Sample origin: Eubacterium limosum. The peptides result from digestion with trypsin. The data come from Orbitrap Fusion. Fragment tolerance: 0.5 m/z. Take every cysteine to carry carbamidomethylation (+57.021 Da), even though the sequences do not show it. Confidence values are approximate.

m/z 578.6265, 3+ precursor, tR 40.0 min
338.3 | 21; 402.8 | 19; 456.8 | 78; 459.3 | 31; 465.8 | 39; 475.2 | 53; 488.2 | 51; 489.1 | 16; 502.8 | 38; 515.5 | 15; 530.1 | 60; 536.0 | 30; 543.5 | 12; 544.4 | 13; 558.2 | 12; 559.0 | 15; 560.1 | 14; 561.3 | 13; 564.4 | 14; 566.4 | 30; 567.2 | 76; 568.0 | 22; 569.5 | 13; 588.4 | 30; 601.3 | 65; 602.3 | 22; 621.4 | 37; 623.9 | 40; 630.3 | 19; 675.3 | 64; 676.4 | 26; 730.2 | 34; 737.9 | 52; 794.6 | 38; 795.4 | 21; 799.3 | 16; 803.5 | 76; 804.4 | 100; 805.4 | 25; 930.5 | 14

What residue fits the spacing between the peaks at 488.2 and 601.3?
The spacing of 113.1 matches leucine or isoleucine (L/I), whose residue mass is 113.1.

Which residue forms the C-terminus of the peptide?
Lysine, K.

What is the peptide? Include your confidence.
GAMDIIESIESLNDVK (prob. 99%)

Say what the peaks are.
y7 at 804.4, b9-H2O^2 at 456.8, y10^2 at 567.2, y14^2 at 803.5, b6 at 601.3, y6 at 675.3, b10^2 at 530.1, y4 at 475.2, y13^2 at 737.9, b5 at 488.2, y11^2 at 623.9, b9^2 at 465.8, y9^2 at 502.8, b15^2 at 794.6, b12-H2O^2 at 621.4, b7 at 730.2, y8^2 at 459.3, y5 at 588.4, y6+i at 676.4, y7+i at 805.4, b6+i at 602.3, y6^2 at 338.3, y7^2 at 402.8, b12^2 at 630.3, b5+i at 489.1, b9 at 930.5, y10-H2O^2 at 558.2